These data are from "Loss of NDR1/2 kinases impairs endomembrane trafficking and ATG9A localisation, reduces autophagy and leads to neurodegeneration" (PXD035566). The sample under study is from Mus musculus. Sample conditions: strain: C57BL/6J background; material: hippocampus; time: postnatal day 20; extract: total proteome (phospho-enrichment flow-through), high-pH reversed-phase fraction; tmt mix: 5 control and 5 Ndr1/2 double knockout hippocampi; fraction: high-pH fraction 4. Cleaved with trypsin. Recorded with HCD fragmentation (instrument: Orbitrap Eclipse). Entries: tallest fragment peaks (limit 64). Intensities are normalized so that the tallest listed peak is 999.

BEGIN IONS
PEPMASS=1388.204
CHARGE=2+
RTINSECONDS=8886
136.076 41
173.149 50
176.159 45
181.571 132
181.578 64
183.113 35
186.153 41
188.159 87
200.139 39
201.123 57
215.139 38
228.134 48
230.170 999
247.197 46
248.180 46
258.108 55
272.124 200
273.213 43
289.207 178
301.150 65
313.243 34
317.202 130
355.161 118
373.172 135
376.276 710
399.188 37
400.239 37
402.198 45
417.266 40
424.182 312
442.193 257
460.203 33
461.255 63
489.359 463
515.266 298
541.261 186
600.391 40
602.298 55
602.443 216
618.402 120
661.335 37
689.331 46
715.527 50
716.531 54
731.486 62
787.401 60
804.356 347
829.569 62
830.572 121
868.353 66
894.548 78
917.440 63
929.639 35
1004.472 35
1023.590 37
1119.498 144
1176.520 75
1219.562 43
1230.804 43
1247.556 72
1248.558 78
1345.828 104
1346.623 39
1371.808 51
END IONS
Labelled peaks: 376.276: y1, 489.359: y2, 618.402: y3, 731.486: y4, 894.548: y5, 1023.590: y6, 317.202: b1, 868.353: b6, 600.391: y3-H2O, 400.239: b2-CH4SO, 515.266: b3-CH4SO, 602.298: b4-CH4SO, 689.331: b5-CH4SO, 804.356: b6-CH4SO, 917.440: b7-CH4SO, 1004.472: b8-CH4SO, 1119.498: b9-CH4SO, 1176.520: b10-CH4SO, 1247.556: b11-CH4SO, 1346.623: b12-CH4SO, 289.207: a1, 228.134: GAV internal, 373.172: LSDG internal, 136.076: imm Y, 230.170: whole tag, 1248.558: b11-CH4SO isotope
Peptide: (+229.16)-SM(+15.99)DSSDLSDGAVTLQEYLELK(+229.16), probability 0.90
Modified residues: a TMT 6/10/11-plex tag on the N-terminus, oxidation on M2 and a TMT 6/10/11-plex tag on K21
Monoisotopic mass: 2774.3938 Da
Protein: ARF GTPase-activating protein GIT1 (Git1, Q68FF6)
Measured neutral mass: 2774.393 Da